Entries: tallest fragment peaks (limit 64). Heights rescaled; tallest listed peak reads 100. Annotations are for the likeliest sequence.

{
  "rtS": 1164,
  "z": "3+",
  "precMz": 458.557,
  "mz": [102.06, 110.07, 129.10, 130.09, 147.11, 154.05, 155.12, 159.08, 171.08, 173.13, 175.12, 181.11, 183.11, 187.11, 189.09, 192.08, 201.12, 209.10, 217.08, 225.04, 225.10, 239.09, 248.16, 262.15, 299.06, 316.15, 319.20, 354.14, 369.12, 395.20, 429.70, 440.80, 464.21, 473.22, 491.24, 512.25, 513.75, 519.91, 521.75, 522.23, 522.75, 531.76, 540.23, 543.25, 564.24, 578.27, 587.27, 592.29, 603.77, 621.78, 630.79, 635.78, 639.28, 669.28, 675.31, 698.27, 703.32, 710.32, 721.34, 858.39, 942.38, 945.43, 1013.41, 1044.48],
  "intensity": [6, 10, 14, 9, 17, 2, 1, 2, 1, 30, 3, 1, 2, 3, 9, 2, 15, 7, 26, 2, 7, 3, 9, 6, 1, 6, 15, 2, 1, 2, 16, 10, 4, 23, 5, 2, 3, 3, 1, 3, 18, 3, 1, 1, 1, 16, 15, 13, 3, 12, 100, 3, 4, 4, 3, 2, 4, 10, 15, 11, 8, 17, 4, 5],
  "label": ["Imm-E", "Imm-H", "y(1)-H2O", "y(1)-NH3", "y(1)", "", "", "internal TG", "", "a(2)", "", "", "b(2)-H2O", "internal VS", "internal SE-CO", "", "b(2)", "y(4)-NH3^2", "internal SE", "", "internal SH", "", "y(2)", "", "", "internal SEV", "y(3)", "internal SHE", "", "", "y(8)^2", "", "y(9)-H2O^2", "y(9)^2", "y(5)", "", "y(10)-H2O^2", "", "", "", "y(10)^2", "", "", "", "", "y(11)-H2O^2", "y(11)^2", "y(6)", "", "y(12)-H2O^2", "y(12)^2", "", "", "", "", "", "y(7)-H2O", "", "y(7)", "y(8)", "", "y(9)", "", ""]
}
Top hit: ISEVSHETGDATK
How sure: secure, 99%
Calculated monoisotopic mass: 1372.6470 Da | Explained intensity: 83% | Bonds covered: 11 of 12 | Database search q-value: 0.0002 | Protein: Uncharacterized protein (TGRH88_073800, A0A7J6K410) | Taxon: Toxoplasma gondii | Observed mass: 1372.649 Da | Residues the ladder does not order: G9-D10

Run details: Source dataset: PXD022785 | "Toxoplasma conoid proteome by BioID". Sample organism: Toxoplasma gondii RH. Conditions of this sample: strain: RH Δku80 TATi; material: tachyzoites; treatment: biotin; dose: 150 µM; time: 24 h; medium: ED1 medium in human foreskin fibroblasts; extract: streptavidin pulldown. Proteolysis was carried out with trypsin. The peptides were measured on Q Exactive.